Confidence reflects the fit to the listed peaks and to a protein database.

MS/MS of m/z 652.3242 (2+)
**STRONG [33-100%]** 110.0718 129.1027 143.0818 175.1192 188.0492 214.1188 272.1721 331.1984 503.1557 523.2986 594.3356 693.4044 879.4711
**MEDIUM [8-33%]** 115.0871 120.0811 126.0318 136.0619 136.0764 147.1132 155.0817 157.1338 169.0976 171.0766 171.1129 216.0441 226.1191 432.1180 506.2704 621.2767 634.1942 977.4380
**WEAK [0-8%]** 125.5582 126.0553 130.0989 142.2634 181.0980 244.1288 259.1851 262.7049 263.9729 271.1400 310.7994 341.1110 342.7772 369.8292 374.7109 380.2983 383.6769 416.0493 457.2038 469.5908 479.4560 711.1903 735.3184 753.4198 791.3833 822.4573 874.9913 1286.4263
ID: AAALGEVAPAT[+79.9663]PR 99%
PTMs: phosphorylation on T11
Theoretical neutral mass: 1302.6333 Da
Error: +0.4 ppm
Observed mass: 1302.634 Da
Order not fixed by the main ion series: G5-E6, V7-A8, P9-T11
Interpreted peaks: 175.1192: y1, 272.1721: y2, 621.2767: y5, 791.3833: y7, 977.4380: y9, 143.0818: b2, 214.1188: b3, 523.2986: y5-H3PO4, 693.4044: y7-H3PO4, 879.4711: y9-H3PO4, 115.0871: a2, 169.0976: int. AP, 171.1129: int. LG

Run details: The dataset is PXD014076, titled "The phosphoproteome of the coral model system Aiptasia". Sample species: Exaiptasia diaphana. Urea lysis, FASP trypsin/Lys-C digestion, high pH reversed-phase fractionation, TiO2 phosphopeptide enrichment, nanoLC on C18 with Q Exactive HF (DDA) or Orbitrap Fusion Lumos (DIA). Experimental condition: material: whole anemones; extract: TiO2 phosphopeptide enrichment after high pH fractionation. Proteins were digested with trypsin. Fragments with a clear isotope pattern were recalculated as singly charged ions.